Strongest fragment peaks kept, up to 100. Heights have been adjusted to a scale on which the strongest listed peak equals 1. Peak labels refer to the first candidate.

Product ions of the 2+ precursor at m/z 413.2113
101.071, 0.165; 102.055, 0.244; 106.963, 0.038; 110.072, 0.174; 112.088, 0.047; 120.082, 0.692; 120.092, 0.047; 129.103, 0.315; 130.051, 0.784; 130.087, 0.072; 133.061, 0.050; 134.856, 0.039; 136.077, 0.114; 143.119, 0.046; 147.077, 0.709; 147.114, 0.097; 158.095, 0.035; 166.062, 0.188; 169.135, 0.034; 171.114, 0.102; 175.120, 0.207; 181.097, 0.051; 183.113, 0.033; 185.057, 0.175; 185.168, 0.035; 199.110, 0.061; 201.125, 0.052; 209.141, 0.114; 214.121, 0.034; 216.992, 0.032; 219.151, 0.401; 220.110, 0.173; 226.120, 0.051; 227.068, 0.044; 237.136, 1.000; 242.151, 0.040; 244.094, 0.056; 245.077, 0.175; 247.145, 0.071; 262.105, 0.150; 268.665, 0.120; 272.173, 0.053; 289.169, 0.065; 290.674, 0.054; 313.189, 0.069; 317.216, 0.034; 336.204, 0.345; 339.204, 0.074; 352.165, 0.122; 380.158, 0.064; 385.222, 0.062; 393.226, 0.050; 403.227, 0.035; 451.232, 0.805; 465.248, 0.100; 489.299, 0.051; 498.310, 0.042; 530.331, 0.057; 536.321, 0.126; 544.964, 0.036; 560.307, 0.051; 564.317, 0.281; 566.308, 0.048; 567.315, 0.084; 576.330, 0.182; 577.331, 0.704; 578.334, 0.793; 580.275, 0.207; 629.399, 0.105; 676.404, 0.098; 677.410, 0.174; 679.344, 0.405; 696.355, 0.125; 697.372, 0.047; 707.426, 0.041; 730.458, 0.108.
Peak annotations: 147.077 is y1 +Q; 262.105 is y2 +D; 237.136 is b2 +VH; 336.204 is b3 +V; 451.232 is b4 +D; 226.120 is b4^2; 564.317 is b5 +I; 679.344 is b6 +D; 130.051 is y1-NH3; 244.094 is y2-H2O; 245.077 is y2-NH3; 209.141 is a2; 536.321 is a5; 352.165 is internal HVD; 465.248 is internal HVDI; 101.071 is immonium Q; 110.072 is immonium H
Rank 1: VHVDIDQ
Probability: 95%
Modified residues: none
Molecular formula: C35H56N10O13
Theoretical neutral mass: 824.4028 Da
Precursor error: +6.3 ppm
Explained intensity: 44%
Bonds covered: 5 of 6
Residues the ladder does not order: V1-H2

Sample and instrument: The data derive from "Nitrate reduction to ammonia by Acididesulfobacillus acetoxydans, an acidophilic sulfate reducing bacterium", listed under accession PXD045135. Sample: Acididesulfobacillus acetoxydans. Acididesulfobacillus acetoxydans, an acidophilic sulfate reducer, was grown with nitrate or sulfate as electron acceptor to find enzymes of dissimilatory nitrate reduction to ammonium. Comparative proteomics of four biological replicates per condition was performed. Sample details: strain: DSM 29876; material: cells; medium: anoxic basal medium with glycerol and yeast extract; time: mid-exponential phase; treatment: nitrate as electron acceptor (20 mM nitrate). Digestion enzyme: trypsin. Tandem mass spectra were obtained on Orbitrap Exploris 480 by means of HCD fragmentation.